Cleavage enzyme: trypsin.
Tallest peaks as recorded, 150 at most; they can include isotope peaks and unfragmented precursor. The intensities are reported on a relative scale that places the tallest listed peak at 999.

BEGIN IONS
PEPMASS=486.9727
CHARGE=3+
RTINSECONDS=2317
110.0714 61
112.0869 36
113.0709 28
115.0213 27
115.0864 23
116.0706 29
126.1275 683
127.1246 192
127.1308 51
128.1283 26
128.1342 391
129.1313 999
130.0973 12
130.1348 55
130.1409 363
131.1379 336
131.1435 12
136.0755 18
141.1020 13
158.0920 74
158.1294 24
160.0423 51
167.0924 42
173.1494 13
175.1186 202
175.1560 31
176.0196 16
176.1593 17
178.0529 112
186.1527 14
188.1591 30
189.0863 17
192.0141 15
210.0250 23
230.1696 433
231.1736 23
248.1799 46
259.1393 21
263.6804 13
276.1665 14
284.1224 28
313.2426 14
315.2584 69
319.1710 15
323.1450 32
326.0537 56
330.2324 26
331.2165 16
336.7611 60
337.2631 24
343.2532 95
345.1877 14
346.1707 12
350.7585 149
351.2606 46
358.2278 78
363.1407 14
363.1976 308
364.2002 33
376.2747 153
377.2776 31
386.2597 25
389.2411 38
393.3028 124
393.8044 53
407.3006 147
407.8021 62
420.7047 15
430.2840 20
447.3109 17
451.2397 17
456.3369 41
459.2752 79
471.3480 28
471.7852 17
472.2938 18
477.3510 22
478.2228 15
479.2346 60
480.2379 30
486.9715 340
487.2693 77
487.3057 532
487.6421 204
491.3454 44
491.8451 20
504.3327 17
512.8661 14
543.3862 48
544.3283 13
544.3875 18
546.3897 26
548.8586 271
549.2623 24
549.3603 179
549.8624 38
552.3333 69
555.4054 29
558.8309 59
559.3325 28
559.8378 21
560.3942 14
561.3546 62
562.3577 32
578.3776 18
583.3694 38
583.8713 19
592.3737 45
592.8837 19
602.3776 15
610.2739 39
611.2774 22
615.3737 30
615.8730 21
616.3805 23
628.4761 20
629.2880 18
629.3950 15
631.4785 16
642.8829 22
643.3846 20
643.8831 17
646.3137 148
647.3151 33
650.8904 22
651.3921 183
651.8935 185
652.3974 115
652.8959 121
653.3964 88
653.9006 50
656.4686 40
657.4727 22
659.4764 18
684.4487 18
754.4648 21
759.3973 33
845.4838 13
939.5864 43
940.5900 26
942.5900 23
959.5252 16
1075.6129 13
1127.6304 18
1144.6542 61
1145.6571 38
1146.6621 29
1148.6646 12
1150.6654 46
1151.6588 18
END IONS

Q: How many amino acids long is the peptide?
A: The peptide has 9 residues.

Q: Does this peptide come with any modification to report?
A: The answer is yes: a TMT 6/10/11-plex tag on the N-terminus and a TMT 6/10/11-plex tag on K2.

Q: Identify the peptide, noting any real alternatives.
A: (tmt)-IK(tmt)LPADSTR [99%]

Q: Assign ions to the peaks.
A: R-NH3 immonium (112.0869); reporter ion (126.1275); reporter ion (127.1246); reporter ion (127.1308); reporter ion (128.1283); reporter ion (128.1342); reporter ion (129.1313); reporter ion (130.1348); reporter ion (130.1409); reporter ion (131.1379); reporter ion (131.1435); y1-NH3 (158.0920); y1 (175.1186); intact tag (230.1696); intact tag isotope (231.1736); y2-NH3 (259.1393); y2 (276.1665); internal-PAD (284.1224); a1 (315.2584); b1 (343.2532); y3-H2O (345.1877); y3-NH3 (346.1707); b2++ (350.7585); b2++ isotope (351.2606); y3 (363.1976); y3 isotope (364.2002); b3++ (407.3006); b3++ isotope (407.8021); b4-NH3++ (447.3109); y4 (478.2228); p+++ (486.9715); p+++ isotope (487.3057); p+++ 2nd isotope (487.6421); b5++ (491.3454); b5++ isotope (491.8451); b6++ (548.8586); y5 (549.2623); b6++ isotope (549.3603); b6++ 2nd isotope (549.8624); y8++ (558.8309); y8++ isotope (559.3325); y8++ 2nd isotope (559.8378); b7-H2O++ (583.3694); b7-H2O++ isotope (583.8713); b7++ (592.3737); y6-NH3 (629.2880); y6 (646.3137); y6 isotope (647.3151); y7 (759.3973)

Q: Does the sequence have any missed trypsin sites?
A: 1 missed: after K2.